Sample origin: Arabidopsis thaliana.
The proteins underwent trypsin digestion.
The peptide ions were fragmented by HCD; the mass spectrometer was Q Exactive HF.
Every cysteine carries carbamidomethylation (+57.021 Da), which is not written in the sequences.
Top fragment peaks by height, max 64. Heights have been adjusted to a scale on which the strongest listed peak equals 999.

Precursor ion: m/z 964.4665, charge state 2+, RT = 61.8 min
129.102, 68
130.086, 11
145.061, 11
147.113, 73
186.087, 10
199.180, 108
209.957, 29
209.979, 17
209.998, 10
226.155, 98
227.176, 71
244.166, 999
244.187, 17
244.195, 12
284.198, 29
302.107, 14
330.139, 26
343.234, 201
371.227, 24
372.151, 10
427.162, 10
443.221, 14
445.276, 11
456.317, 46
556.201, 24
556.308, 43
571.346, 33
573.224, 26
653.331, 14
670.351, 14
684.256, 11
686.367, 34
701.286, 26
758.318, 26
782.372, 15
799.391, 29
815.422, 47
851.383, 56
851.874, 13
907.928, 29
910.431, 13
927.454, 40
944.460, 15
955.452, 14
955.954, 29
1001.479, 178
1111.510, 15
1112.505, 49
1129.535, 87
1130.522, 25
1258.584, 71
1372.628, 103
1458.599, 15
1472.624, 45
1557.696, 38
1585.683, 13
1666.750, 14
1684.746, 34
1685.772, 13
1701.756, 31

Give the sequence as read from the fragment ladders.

Precursor neutral mass is 1926.918 Da (m/z 964.4665, charge state 2+).

Starting from water plus a proton (19.018), the y series reads from the C-terminus:
y1 147.113: +128.095 = K
y2 244.166: +97.053 = P
y3 343.234: +99.068 = V
y4 456.317: +113.083 = L/I
y5 571.346: +115.029 = D
y6 686.367: +115.021 = D
y7 815.422: +129.055 = E
y8 944.460: +129.038 = E
y9 1001.479: +57.019 = G
y10 1129.535: +128.056 = Q
y11 1258.584: +129.049 = E
y12 1372.628: +114.044 = N
y14 1557.696: +185.068 = a gap that could be A + N, or G + Q
y16 1701.756: +144.060 = a gap that could be G + S
From the last y ion to the whole peptide (MH+): 226.17 = a gap consistent with L/I + L/I

b series, read from the N-terminus, beginning at a proton (1.007):
b2 227.176: +226.169 = a gap consistent with L/I + L/I
b3 284.198: +57.022 = G
b4 371.227: +87.029 = S
b6 556.308: +185.081 = a gap that could be A + N, or G + Q
b7 670.351: +114.043 = N
b8 799.391: +129.040 = E
b9 927.454: +128.063 = Q
b(n) 1472.624: +545.170 = an unread stretch

That gives {226.169}GS{185.081}NEQGEEDDLVPK; these steps do not settle the rest. Leu and Ile weigh the same, so both are written L.

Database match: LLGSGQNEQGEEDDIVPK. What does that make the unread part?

LL weighs 226.168, for the gap of 226.169.
GQ weighs 185.080, for the gap of 185.081.
The whole peptide comes to 1926.917 Da, against 1926.918 measured.

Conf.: almost certain, 99%
Fragment ions:
147.11 → y1
244.17 → y2
343.23 → y3
456.32 → y4
571.35 → y5
686.37 → y6
815.42 → y7
944.46 → y8
1001.48 → y9
1129.54 → y10
1258.58 → y11
1372.63 → y12
1557.70 → y14
1701.76 → y16
851.38 → y16^2
907.93 → y17^2
227.18 → b2
284.20 → b3
371.23 → b4
556.31 → b6
670.35 → b7
799.39 → b8
927.45 → b9
1472.62 → b14
1585.68 → b15
1684.75 → b16
129.10 → y1-18
130.09 → y1-17
226.16 → y2-18
1111.51 → y10-18
1112.51 → y10-17
653.33 → b7-17
782.37 → b8-17
910.43 → b9-17
1666.75 → b16-18
199.18 → a2
955.45 → parent-18^2
955.95 → parent-17^2
145.06 → internal GS
186.09 → internal GQ
330.14 → internal GSGQ
372.15 → internal QNE